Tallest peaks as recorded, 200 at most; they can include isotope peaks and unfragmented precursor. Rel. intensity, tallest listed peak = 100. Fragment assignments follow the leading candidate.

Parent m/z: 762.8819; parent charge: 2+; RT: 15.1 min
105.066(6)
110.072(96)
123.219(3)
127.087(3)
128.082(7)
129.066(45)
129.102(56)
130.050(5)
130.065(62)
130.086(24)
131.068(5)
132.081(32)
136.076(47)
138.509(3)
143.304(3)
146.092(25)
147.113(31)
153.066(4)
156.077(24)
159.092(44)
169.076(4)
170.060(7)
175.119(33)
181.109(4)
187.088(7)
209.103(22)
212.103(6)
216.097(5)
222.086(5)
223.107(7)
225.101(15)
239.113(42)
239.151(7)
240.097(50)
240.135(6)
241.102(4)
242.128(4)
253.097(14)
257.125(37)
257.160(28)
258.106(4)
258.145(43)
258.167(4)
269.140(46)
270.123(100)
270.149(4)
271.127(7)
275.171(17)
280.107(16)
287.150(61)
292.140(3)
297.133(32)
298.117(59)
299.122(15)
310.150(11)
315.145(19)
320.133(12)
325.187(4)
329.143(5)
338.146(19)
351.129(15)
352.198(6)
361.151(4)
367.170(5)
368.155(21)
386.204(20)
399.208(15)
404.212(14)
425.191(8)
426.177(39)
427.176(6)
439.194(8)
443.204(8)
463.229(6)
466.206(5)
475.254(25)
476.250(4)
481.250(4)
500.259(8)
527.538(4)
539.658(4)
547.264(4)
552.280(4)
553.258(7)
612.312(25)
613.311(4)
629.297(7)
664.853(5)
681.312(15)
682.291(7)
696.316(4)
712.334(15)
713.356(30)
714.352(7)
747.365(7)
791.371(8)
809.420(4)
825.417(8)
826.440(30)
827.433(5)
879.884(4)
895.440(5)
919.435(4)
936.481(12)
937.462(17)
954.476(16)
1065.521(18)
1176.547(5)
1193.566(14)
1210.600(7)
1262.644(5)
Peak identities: 147.113 y1 +K; 275.171 y2 +Q; 404.212 y3 +E; 475.254 y4 +A; 612.312 y5 +H; 713.356 y6 +T; 826.440 y7 +L; 315.145 b2 +QW; 443.204 b3 +Q; 129.102 y1-H2O; 130.086 y1-NH3; 257.160 y2-H2O; 258.145 y2-NH3; 386.204 y3-H2O; 809.420 y7-NH3; 936.481 y8-H2O; 937.462 y8-NH3; 1065.521 y9-NH3; 297.133 b2-H2O; 298.117 b2-NH3; 425.191 b3-H2O; 426.177 b3-NH3; 553.258 b4-H2O; 681.312 b5-H2O; 682.291 b5-NH3; 895.440 b7-H2O; 552.280 b9-H2O++; 287.150 a2; 181.109 internal HA-CO; 209.103 internal HA; 239.113 internal TH; 240.097 internal EQ-H2O; 257.125 internal QQ; 258.106 internal EQ; 292.140 internal THA-H2O; 310.150 internal THA; 320.133 internal HAE-H2O; 329.143 internal AEQ; 338.146 internal HAE; 352.198 internal LTH; 439.194 internal THAE; 466.206 internal HAEQ; 110.072 imm(H); 159.092 imm(W); 241.102 internal EQ-H2O 13C; 299.122 b2-NH3 13C; 427.176 b3-NH3 13C; 613.311 y5 13C
Proposed sequence: QWQQQLTHAEQK (99%)
Precursor error: +0.8 ppm
Cleavages seen: 9 of 11
Precursor neutral mass: 1523.749 Da
Residues whose order the peaks leave open: Q1-W2

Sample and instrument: Proteins were cut into peptides with trypsin. Fragmentation type: HCD.